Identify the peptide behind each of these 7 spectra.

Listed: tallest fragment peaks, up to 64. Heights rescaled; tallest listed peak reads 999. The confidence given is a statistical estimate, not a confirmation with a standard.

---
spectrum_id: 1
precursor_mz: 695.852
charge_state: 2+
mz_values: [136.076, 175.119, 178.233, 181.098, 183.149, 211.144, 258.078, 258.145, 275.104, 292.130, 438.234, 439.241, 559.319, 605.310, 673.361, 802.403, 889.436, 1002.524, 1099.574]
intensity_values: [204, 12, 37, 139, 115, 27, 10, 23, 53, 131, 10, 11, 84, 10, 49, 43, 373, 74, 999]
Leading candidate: YQPISENPSVTR
Certainty: 0.99
Modified residues: none; Cleavages seen: 7 of 11; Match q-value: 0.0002
Ions assigned: y1 at 175.119; y5 at 559.319; y6 at 673.361; y7 at 802.403; y8 at 889.436; y9 at 1002.524; y10 at 1099.574; b2 at 292.130; y11-18(2+) at 605.310; b2-17 at 275.104; int. PI-28 at 183.149; int. PI at 211.144; imm Y at 136.076

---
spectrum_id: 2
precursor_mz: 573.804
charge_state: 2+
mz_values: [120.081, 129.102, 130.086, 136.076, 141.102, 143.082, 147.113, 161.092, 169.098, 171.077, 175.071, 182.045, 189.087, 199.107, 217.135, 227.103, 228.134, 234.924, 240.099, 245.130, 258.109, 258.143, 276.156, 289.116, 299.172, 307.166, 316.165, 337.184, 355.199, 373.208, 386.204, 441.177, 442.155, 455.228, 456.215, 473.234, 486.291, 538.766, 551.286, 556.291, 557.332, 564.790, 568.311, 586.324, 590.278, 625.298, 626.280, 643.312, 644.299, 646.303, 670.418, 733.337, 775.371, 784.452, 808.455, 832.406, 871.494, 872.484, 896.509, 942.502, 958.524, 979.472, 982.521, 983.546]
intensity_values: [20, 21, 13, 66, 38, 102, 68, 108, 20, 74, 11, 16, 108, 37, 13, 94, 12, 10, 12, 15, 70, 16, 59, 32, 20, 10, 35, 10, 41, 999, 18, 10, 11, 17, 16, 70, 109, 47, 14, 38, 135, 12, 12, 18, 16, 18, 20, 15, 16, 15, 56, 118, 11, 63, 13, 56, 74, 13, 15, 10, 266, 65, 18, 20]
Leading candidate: STSSNLAIPEK
Certainty: 0.99
Modified residues: none; Cleavages seen: 9 of 10; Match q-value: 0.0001
Ions assigned: y1 at 147.113; y2 at 276.156; y3 at 373.208; y4 at 486.291; y5 at 557.332; y6 at 670.418; y7 at 784.452; y8 at 871.494; y9 at 958.524; b2 at 189.087; b6 at 590.278; y1-18 at 129.102; y1-17 at 130.086; y2-18 at 258.143; y3-18 at 355.199; b2-18 at 171.077; b3-18 at 258.109; b7-18 at 643.312; b7-17 at 644.299; a2 at 161.092; p-18(2+) at 564.790; int. SS at 175.071; int. PE-28 at 199.107; int. PE at 227.103; int. NL at 228.134; int. SSN at 289.116; int. NLA at 299.172; int. SNLA at 386.204

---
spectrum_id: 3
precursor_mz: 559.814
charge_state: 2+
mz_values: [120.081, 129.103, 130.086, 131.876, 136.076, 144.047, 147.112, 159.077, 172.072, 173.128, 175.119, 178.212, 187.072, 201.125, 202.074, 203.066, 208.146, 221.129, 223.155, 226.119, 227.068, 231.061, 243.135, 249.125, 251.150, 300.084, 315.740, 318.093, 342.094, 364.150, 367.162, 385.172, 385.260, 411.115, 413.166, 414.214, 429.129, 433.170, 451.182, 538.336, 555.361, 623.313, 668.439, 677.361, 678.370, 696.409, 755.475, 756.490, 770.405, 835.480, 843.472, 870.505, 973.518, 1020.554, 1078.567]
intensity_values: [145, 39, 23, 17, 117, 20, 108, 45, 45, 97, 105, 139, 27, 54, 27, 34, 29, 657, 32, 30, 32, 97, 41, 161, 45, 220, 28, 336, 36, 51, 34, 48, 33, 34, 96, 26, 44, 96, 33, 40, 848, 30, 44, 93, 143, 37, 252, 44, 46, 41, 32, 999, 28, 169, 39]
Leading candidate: TFDSLPGLLR
Certainty: 0.99
Modified residues: none; Cleavages seen: 5 of 9; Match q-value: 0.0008
Ions assigned: y1 at 175.119; y5 at 555.361; y6 at 668.439; y7 at 755.475; y8 at 870.505; b2 at 249.125; b3 at 364.150; b4 at 451.182; y5-17 at 538.336; b4-18 at 433.170; a2 at 221.129; int. SL-28 at 173.128; int. SL at 201.125; int. DS at 203.066; imm F at 120.081

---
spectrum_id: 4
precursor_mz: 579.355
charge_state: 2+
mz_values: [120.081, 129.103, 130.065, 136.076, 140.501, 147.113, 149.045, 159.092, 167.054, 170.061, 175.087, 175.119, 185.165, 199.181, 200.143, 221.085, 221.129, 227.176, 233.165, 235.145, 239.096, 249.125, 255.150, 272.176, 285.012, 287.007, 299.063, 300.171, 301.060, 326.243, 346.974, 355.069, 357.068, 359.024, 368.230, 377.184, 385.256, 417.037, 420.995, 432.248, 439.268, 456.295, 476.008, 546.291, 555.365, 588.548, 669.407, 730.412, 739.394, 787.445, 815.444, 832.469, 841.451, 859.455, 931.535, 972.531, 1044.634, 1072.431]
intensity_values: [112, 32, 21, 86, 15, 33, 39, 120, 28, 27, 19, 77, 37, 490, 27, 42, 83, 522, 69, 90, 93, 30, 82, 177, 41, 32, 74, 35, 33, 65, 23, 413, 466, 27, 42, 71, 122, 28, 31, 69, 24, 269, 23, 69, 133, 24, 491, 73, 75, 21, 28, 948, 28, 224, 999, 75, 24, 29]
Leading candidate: LIVYNVAPIR
Certainty: 0.99
Modified residues: none; Cleavages seen: 8 of 9; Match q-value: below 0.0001
Ions assigned: y1 at 175.119; y3 at 385.256; y4 at 456.295; y5 at 555.365; y6 at 669.407; y7 at 832.469; y8 at 931.535; y9 at 1044.634; b2 at 227.176; b3 at 326.243; y3-17 at 368.230; y4-17 at 439.268; y7-17 at 815.444; a2 at 199.181; int. VYN at 377.184; imm Y at 136.076

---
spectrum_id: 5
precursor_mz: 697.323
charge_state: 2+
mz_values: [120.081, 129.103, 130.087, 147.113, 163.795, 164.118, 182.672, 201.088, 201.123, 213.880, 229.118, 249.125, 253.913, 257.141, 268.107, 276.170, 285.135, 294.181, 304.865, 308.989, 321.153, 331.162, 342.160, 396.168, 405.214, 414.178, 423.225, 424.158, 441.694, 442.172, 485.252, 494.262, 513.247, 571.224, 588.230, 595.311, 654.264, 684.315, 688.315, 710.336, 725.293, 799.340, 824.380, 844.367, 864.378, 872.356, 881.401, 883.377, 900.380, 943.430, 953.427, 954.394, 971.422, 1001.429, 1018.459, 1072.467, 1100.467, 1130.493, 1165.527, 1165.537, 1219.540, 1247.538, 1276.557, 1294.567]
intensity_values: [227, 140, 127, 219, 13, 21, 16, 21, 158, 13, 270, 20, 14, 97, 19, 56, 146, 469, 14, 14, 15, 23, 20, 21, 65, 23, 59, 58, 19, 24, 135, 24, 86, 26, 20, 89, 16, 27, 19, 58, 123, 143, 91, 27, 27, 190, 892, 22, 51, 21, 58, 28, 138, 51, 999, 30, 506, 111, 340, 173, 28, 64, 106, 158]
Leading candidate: VEFHGNDTAEFK
Certainty: 0.99
Modified residues: none; Cleavages seen: 11 of 11; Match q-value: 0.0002
Ions assigned: y1 at 147.113; y2 at 294.181; y3 at 423.225; y4 at 494.262; y5 at 595.311; y6 at 710.336; y7 at 824.380; y8 at 881.401; y9 at 1018.459; y10 at 1165.527; y11 at 1294.567; b2 at 229.118; b4 at 513.247; b6 at 684.315; b7 at 799.340; b8 at 900.380; b9 at 971.422; b10 at 1100.467; b11 at 1247.538; y1-18 at 129.103; y1-17 at 130.087; y2-18 at 276.170; y3-18 at 405.214; y8-17 at 864.378; y9-17 at 1001.429; y11-18 at 1276.557; b8-18(2+) at 441.694; b9-17 at 954.394; a2 at 201.123; a4 at 485.252; a9 at 943.430; a10 at 1072.467; a11 at 1219.540; p-18(2+) at 688.315; int. AE at 201.088; int. FH-28 at 257.141; int. FH at 285.135; int. FHG at 342.160; int. EFH-18 at 396.168; int. EFH at 414.178; int. HGND at 424.158; imm F at 120.081

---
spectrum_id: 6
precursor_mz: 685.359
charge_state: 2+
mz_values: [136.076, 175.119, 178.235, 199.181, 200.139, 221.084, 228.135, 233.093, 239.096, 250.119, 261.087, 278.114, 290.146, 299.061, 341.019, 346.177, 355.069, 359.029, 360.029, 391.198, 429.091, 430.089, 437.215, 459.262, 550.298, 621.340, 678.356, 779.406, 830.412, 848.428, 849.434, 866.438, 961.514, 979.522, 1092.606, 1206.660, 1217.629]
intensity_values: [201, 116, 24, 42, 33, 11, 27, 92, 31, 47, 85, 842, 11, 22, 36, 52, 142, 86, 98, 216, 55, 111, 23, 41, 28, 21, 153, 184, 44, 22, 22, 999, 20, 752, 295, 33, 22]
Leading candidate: YNIISTGALFDR
Certainty: 0.99
Modified residues: none; Cleavages seen: 11 of 11; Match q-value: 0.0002
Ions assigned: y1 at 175.119; y2 at 290.146; y3 at 437.215; y4 at 550.298; y5 at 621.340; y6 at 678.356; y7 at 779.406; y8 at 866.438; y9 at 979.522; y10 at 1092.606; y11 at 1206.660; b2 at 278.114; b3 at 391.198; y8-18 at 848.428; y9-18 at 961.514; b2-17 at 261.087; a2 at 250.119; int. NI-28 at 200.139; int. NI at 228.135; imm Y at 136.076; y8-18 iso1 at 849.434

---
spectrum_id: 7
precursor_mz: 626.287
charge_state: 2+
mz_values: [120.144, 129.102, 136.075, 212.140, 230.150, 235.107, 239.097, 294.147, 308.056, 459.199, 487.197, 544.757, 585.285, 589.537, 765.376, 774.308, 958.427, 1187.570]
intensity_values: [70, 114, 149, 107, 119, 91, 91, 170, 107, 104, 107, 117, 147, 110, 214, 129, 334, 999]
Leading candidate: YADHGETLAM[Oxidation]K
Certainty: 0.99
Modified residues: oxidation on M10; Cleavages seen: 5 of 10; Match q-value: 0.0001
Ions assigned: y2 at 294.147; y7 at 765.376; y10(2+) at 544.757; b2 at 235.107; b4 at 487.197; b7 at 774.308; b9 at 958.427; y1-18 at 129.102; y2-64 at 230.150; a4 at 459.199; imm Y at 136.075

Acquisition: Organisms in this study: Spodoptera frugiperda and Trichoplusia ni. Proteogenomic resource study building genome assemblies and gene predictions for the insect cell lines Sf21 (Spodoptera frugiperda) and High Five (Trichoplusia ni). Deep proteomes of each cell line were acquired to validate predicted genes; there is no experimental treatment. Digestion of the proteins employed trypsin. Fragment m/z values are singly charged equivalents where a charge could be assigned, and as recorded otherwise.